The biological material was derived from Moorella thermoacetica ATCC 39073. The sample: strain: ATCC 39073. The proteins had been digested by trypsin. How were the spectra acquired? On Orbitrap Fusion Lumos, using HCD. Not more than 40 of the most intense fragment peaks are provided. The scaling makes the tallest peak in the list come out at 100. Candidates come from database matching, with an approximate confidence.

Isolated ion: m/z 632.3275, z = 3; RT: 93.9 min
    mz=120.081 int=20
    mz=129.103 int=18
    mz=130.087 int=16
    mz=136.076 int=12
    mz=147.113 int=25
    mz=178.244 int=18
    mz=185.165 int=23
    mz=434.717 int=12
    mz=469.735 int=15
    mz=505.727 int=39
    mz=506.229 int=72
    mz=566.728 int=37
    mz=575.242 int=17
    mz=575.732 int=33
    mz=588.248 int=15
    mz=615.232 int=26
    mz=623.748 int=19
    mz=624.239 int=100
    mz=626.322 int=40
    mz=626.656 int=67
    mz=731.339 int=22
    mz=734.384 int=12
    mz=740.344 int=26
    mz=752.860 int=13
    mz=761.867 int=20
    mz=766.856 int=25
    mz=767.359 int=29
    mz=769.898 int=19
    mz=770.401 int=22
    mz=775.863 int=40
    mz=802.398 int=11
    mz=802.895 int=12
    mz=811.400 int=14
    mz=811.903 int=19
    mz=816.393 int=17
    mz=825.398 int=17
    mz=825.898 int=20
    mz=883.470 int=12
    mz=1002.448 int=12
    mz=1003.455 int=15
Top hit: EGGLAVLYGNLAPEGAVVK and a potassium ion in place of a proton (+37.956 Da), position not fixed by the fragments
Chance of being right: 0.30
Lower-ranked matches: none in contention
Observed mass: 1893.961 Da
Fragment ions:
- y_1-H2O, 129.103
- y_1-NH3, 130.087
- immonium Y, 136.076
- y_1, 147.113
- precursor-H2O 3+, 626.322
- precursor-NH3 3+, 626.656
- y_14 2+, 734.384
- y_15 2+, 769.898
- y_15 2+ isotope, 770.401
- y_18 2+, 883.470